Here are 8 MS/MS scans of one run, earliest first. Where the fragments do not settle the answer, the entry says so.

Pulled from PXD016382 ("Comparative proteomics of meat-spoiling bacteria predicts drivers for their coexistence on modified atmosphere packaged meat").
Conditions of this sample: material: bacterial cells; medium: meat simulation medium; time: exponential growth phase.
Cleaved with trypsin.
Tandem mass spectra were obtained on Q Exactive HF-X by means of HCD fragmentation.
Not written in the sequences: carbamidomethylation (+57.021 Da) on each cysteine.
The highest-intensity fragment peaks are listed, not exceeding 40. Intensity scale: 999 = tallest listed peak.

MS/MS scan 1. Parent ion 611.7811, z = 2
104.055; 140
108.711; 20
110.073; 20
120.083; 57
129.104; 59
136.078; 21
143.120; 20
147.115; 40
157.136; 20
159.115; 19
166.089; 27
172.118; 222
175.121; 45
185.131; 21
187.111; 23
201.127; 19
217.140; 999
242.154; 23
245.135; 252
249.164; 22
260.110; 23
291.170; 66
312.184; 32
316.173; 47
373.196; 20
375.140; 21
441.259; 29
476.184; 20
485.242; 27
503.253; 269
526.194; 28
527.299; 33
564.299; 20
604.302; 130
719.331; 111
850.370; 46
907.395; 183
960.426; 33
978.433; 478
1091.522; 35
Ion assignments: 104.055 imm M; 129.104 y_1-H2O; 147.115 y_1; 157.136 IA-CO internal; 185.131 IA internal; 187.111 y_2-NH3; 217.140 a_2; 242.154 IAG internal; 245.135 b_2; 260.110 AGM internal; 291.170 y_3; 316.173 b_3; 373.196 b_4; 375.140 AGMD internal; 485.242 y_5-H2O; 503.253 y_5; 604.302 y_6; 719.331 y_7; 850.370 y_8; 907.395 y_9; 960.426 y_10-H2O; 978.433 y_10; 1091.522 y_11
Peptide matches:
1. MIAGMDTPDSGK: 90%
Calculated monoisotopic mass: 1221.5370 Da
Protein's organism: Brochothrix thermosphacta

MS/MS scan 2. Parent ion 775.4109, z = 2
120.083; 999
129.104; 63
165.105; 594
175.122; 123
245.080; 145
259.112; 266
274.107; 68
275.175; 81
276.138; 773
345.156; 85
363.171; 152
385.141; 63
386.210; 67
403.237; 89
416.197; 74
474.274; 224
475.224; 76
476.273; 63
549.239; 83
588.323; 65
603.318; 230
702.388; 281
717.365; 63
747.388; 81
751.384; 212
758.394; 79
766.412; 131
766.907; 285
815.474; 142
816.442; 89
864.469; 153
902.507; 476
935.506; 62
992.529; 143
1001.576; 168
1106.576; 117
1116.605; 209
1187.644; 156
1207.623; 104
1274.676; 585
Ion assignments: 120.083 imm F; 129.104 y_1-H2O; 259.112 b_2-NH3; 274.107 SAD internal; 275.175 y_2; 276.138 b_2; 363.171 b_3; 386.210 y_3-NH3; 403.237 y_3; 416.197 b_4-H2O; 474.274 y_4; 549.239 b_5; 603.318 y_5; 702.388 y_6; 815.474 y_7; 902.507 y_8; 1001.576 y_9; 1116.605 y_10; 1187.644 y_11; 1274.676 y_12
Peptide matches:
1. FQSADVSIVEAQQK: 99%
Calculated monoisotopic mass: 1548.7784 Da
Further peaks fit a co-eluting peptide: EDVTNGAIYINGER, charge 2, m/z 775.89; its peaks: 175.122 y_1; 245.080 b_2; 751.384 y_6; 864.469 y_7; 935.506 y_8; 992.529 y_9; 1106.576 y_10; 1207.623 y_11

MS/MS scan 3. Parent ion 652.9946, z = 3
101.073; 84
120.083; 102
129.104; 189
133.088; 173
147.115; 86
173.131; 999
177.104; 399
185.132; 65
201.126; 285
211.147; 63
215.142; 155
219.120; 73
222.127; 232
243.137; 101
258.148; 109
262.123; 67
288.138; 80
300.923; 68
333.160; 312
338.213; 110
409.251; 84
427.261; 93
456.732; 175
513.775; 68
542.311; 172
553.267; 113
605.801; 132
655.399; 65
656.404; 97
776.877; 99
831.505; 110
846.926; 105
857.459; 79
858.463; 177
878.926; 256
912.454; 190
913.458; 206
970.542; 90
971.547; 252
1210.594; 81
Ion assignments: 101.073 imm Q; 120.083 imm F; 129.104 y_1-H2O; 147.115 y_1; 173.131 a_2; 201.126 b_2; 258.148 b_3; 262.123 GFG internal; 333.160 GFGA internal; 605.801 y_10²⁺; 776.877 y_14²⁺; 846.926 y_16-CH4SO²⁺; 878.926 y_16²⁺; 913.458 b_10-H2O; 1210.594 y_10
Peptide matches:
1. TVGFGAVDPSKDFDVM(ox)QK: 90%
Calculated monoisotopic mass: 1955.9299 Da

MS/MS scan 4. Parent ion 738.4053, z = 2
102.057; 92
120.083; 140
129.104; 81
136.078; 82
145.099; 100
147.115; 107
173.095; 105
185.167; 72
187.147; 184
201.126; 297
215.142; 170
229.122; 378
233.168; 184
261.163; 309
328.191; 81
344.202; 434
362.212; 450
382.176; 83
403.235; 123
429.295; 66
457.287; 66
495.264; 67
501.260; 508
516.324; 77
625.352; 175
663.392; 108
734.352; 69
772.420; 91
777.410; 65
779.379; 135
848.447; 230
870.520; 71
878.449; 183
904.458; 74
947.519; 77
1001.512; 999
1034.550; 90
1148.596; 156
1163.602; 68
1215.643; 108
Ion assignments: 120.083 imm F; 136.078 imm Y; 187.147 TI-CO internal; 215.142 TI internal; 233.168 a_2; 261.163 b_2; 344.202 b_3-H2O; 362.212 b_3; 457.287 b_4-H2O; 501.260 y_8²⁺; 734.352 y_5; 904.458 y_7; 1001.512 y_8; 1215.643 y_10
Peptide matches:
1. LFTIPGLHQMYR: 90%
Calculated monoisotopic mass: 1474.7755 Da
Protein's organism: Brochothrix thermosphacta
Further peaks fit a co-eluting peptide: LGEHNIDVLEGNEQFINAAK, charge 3, m/z 737.72; its peaks: 147.115 y_1; 403.235 y_4; 516.324 y_5; 663.392 y_6; 779.379 b_7; 878.449 b_8

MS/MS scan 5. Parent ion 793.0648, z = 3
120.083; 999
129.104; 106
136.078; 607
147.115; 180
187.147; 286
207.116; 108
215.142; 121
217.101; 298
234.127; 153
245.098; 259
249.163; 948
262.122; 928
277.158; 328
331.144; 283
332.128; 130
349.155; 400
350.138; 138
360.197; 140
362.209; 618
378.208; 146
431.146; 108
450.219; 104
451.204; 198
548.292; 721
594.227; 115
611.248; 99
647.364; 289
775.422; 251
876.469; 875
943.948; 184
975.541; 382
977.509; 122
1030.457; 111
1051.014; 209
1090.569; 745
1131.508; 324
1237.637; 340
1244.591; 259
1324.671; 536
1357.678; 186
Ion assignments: 136.078 imm Y; 249.163 a_2; 277.158 b_2; 360.197 b_3-H2O; 378.208 b_3; 431.146 DEAD internal; 943.948 y_16²⁺; 1030.457 y_8; 1051.014 y_18²⁺; 1131.508 y_9; 1244.591 y_10; 1357.678 y_11
Peptide matches:
1. YITIDEADVLLTEEHEETTR: 90%
Calculated monoisotopic mass: 2376.1333 Da
Protein's organism: Brochothrix thermosphacta

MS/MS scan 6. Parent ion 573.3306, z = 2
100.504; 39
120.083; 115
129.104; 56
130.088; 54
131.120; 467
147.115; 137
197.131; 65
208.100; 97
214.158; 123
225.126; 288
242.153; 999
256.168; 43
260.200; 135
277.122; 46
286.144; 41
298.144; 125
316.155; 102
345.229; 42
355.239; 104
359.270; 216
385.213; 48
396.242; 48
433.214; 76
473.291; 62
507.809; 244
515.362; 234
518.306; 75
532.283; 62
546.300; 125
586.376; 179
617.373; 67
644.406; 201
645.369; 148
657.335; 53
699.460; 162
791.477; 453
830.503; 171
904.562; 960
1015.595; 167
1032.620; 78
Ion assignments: 298.144 b_3-H2O; 316.155 b_3; 345.229 y_3; 473.291 y_4; 586.376 y_5; 699.460 y_6; 830.503 y_7
Peptide matches:
1. DSIMILQGLR: 90%
Calculated monoisotopic mass: 1144.6274 Da

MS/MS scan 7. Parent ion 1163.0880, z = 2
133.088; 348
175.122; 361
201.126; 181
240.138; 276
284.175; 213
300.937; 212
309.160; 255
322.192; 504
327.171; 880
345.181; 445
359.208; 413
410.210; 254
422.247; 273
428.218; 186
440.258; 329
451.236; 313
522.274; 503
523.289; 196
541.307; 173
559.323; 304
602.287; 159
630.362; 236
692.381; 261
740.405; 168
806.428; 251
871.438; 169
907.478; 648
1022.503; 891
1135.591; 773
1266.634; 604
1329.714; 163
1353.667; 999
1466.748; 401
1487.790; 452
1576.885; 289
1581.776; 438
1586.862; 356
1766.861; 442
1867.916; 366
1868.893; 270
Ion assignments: 175.122 y_1; 201.126 SI internal; 240.138 b_3-H2O; 322.192 y_2; 327.171 b_4-H2O; 345.181 b_4; 440.258 b_5-H2O; 451.236 y_3; 522.274 y_4; 541.307 b_6-H2O; 559.323 b_6; 692.381 y_6; 806.428 y_7; 907.478 y_8; 1022.503 y_9; 1135.591 y_10; 1266.634 y_11; 1353.667 y_12; 1466.748 y_13; 1581.776 y_14; 1766.861 y_16; 1867.916 y_17
Peptide matches:
1. GSISITGQDLSMLDTNGLAEFR: 99%
Calculated monoisotopic mass: 2324.1318 Da
Protein's organism: Brochothrix thermosphacta

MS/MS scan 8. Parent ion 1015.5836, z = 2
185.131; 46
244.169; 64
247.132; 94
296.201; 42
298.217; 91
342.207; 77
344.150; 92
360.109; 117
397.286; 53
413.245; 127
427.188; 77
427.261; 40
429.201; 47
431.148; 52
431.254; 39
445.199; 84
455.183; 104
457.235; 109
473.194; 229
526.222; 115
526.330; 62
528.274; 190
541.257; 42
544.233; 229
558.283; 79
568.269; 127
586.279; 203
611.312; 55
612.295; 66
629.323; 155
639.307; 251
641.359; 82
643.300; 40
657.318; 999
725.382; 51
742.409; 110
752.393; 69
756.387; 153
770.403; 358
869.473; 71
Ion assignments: 244.169 y_2; 413.245 y_4-NH3; 526.330 y_5-NH3
Peptide matches:
1. LPVVFVIENNQYAISVPK: 60%
2. something else: 40%